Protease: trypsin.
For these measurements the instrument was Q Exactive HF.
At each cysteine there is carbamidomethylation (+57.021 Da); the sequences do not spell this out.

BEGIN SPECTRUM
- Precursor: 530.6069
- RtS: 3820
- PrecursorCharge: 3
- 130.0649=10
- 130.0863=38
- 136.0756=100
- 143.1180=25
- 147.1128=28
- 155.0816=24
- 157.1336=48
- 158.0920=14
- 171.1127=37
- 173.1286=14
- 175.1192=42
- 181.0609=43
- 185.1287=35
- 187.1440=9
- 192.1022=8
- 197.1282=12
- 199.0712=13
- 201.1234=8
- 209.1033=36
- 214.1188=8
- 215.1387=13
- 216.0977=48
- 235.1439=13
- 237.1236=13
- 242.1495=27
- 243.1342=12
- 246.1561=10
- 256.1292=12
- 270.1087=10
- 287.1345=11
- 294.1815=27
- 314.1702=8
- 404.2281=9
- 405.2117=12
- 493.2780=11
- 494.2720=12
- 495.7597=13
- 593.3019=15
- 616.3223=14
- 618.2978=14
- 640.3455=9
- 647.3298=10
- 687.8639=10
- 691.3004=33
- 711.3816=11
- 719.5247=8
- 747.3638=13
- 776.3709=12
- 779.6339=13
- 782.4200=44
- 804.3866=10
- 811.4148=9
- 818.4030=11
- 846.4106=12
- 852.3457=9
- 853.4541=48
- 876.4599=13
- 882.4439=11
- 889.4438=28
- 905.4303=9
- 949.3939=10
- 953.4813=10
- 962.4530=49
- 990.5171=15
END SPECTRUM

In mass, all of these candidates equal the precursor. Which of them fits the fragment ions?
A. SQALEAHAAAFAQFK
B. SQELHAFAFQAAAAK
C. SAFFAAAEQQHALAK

Answer: A
Matches (b and y ions) = 12 for A, 3 for B and 1 for C.

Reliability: secure, 99%
Assignments:
- y1-17, 130.09
- y1, 147.11
- b2-17, 199.07
- AAA internal, 214.12
- b2, 216.10
- b3-17, 270.11
- b3, 287.13
- y2, 294.18
- ALE internal, 314.17
- y3-18, 404.23
- y3-17, 405.21
- y4, 493.28
- y9(2+), 495.76
- y5, 640.35
- y13(2+), 687.86
- y6, 711.38
- y7, 782.42
- y8, 853.45
- y9, 990.52